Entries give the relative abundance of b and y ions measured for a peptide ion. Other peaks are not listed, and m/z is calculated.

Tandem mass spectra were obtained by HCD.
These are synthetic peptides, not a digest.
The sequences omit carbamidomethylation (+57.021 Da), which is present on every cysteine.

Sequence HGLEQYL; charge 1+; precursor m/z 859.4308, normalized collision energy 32
mz 132.102 intensity 5.00 [y1]
mz 195.088 intensity 96.00 [b2]
mz 295.165 intensity 10.00 [y2]
mz 308.172 intensity 68.99 [b3]
mz 423.224 intensity 6.00 [y3]
mz 437.214 intensity 100.00 [b4]
mz 565.273 intensity 87.01 [b5]
mz 728.336 intensity 56.98 [b6]

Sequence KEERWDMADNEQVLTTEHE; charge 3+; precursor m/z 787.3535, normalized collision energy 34
mz 148.060 intensity 6.00 [y1]
mz 258.108 intensity 20.00 [y4(2+)]
mz 258.145 intensity 4.00 [b2]
mz 285.119 intensity 100.00 [y2]
mz 414.162 intensity 16.00 [y3]
mz 422.701 intensity 16.00 [b6(2+)]
mz 488.221 intensity 4.00 [b7(2+)]
mz 515.210 intensity 26.00 [y4]
mz 523.740 intensity 8.00 [b8(2+)]
mz 543.289 intensity 6.00 [b4]
mz 581.253 intensity 25.00 [b9(2+)]
mz 616.257 intensity 45.00 [y5]
mz 638.275 intensity 14.00 [b10(2+)]
mz 693.313 intensity 4.00 [y12(2+)]
mz 702.796 intensity 23.00 [b11(2+)]
mz 729.341 intensity 47.00 [y6]
mz 766.825 intensity 12.00 [b12(2+)]
mz 816.346 intensity 3.00 [y14(2+)]
mz 828.410 intensity 23.00 [y7]
mz 844.395 intensity 21.00 [b6]
mz 956.468 intensity 6.00 [y8]
mz 975.435 intensity 8.00 [b7]
mz 1046.472 intensity 8.00 [b8]
mz 1085.511 intensity 2.00 [y9]
mz 1161.499 intensity 18.01 [b9]
mz 1275.542 intensity 6.00 [b10]
mz 1404.585 intensity 3.00 [b11]

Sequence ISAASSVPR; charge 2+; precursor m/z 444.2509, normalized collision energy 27
mz 175.119 intensity 2.00 [y1]
mz 201.123 intensity 33.01 [b2]
mz 272.160 intensity 15.00 [b3]
mz 273.156 intensity 2.00 [y5(2+)]
mz 343.198 intensity 4.00 [b4]
mz 344.193 intensity 1.00 [y7(2+)]
mz 371.240 intensity 5.00 [y3]
mz 387.709 intensity 2.00 [y8(2+)]
mz 458.272 intensity 18.99 [y4]
mz 545.304 intensity 64.01 [y5]
mz 616.341 intensity 52.98 [y6]
mz 687.378 intensity 99.02 [y7]
mz 774.410 intensity 100.00 [y8]

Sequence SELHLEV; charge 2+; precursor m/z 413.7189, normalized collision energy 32
mz 118.086 intensity 79.98 [y1]
mz 217.082 intensity 62.99 [b2]
mz 330.166 intensity 3.00 [b3]
mz 467.225 intensity 100.00 [b4]
mz 497.272 intensity 31.01 [y4]
mz 580.309 intensity 42.99 [b5]
mz 610.356 intensity 37.01 [y5]
mz 709.352 intensity 26.00 [b6]
mz 739.398 intensity 10.00 [y6]

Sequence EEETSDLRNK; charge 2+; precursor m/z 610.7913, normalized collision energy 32
mz 259.092 intensity 52.98 [b2]
mz 261.156 intensity 16.00 [y2]
mz 481.749 intensity 34.01 [y8(2+)]
mz 530.341 intensity 68.99 [y4]
mz 645.368 intensity 35.01 [y5]
mz 732.400 intensity 83.01 [y6]
mz 833.448 intensity 100.00 [y7]
mz 962.490 intensity 75.98 [y8]

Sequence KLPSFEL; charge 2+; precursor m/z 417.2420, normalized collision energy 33
mz 132.102 intensity 100.00 [y1]
mz 242.186 intensity 8.00 [b2]
mz 339.239 intensity 4.00 [b3]
mz 426.271 intensity 14.00 [b4]
mz 573.340 intensity 14.00 [b5]
mz 592.298 intensity 7.00 [y5]
mz 702.382 intensity 7.00 [b6]